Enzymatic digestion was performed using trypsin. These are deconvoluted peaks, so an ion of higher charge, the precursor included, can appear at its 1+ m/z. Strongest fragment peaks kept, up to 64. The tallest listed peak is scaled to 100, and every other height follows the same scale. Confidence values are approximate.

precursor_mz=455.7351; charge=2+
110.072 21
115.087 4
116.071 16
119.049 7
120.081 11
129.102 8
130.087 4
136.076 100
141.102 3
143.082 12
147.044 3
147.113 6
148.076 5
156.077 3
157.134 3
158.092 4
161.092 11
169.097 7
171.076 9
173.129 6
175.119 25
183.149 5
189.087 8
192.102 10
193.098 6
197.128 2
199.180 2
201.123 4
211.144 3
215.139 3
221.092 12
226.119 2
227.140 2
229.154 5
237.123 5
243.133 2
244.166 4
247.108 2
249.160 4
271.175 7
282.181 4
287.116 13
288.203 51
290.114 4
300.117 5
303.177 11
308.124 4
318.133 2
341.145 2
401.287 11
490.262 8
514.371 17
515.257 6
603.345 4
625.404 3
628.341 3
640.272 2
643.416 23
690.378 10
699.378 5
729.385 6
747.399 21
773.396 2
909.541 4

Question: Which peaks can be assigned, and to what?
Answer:
* 136.076 = imm. Y
* 288.203 = y2
* 175.119 = y1
* 747.399 = y7
* 221.092 = b2
* 690.378 = y6
* 490.262 = y4
* 271.175 = y2-NH3
* 173.129 = int. SL-CO
* 729.385 = y7-H2O
* 193.098 = a2
* 237.123 = y4-NH3++
* 603.345 = y5
* 308.124 = b3
* 158.092 = y1-NH3
* 290.114 = b3-H2O
* 201.123 = int. SL

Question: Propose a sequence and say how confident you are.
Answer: YGSLSDLR
Probability: 0.99

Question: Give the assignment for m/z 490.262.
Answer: Peak at m/z 490.262, assigned y4: the last 4 residues (SDLR), charge 1+.

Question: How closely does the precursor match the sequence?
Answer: Against the calculated m/z of 455.7351, the error is +0.1 ppm.

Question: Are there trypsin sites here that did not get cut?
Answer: No site was missed.